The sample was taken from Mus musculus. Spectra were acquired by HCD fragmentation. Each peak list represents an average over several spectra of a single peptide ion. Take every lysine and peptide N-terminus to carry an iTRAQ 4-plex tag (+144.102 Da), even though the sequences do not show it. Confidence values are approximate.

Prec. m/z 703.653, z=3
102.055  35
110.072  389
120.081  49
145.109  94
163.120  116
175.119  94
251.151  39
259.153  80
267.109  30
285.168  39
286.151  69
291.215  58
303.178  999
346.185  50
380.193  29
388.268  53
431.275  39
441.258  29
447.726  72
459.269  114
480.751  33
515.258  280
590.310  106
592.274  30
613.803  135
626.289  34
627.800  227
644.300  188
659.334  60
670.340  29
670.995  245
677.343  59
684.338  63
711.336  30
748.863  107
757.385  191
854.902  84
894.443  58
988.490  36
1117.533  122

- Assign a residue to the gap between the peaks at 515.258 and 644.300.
  The step is 129.042; glutamate (E) has residue mass 129.043 and matches it.

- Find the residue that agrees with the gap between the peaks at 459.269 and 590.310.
  The residue mass of methionine (M) is 131.040, which matches the gap of 131.041.

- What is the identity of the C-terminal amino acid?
  Residue: arginine (R).

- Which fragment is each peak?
  102.055 = E immonium | 110.072 = H immonium | 145.109 = cleaved tag | 175.119 = y1 | 251.151 = int HL | 259.153 = b1 | 267.109 = int EH | 285.168 = y2-H2O | 286.151 = y2-NH3 | 303.178 = y2 | 346.185 = b2 | 380.193 = int EHL | 431.275 = a3 | 441.258 = b3-H2O | 447.726 = y7^2 | 459.269 = b3 | 515.258 = y4 | 590.310 = b4 | 626.289 = y5-H2O | 627.800 = b10-H3PO4^2 | 644.300 = y5 | 659.334 = b5-H2O | 670.995 = precursor-H3PO4^3 | 677.343 = b5 | 684.338 = b11-H3PO4^2 | 711.336 = y12-H3PO4^2 | 748.863 = b12-H3PO4^2 | 757.385 = y6 | 854.902 = b14-H3PO4^2 | 894.443 = y7 | 988.490 = b8-H3PO4 | 1117.533 = b9-H3PO4

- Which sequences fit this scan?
  NSLMSLS[Phospho]EEHLEPDQR
Confidence: 90%
Next best: NSLMS[Phospho]LSEEHLEPDQR - 10%

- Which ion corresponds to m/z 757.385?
  Peak m/z 757.385 -> y6: the last 6 residues (LEPDQR), charge 1+.

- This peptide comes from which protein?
  A-kinase anchor protein 13 (Akap13, E9Q394), residues 1607 to 1622.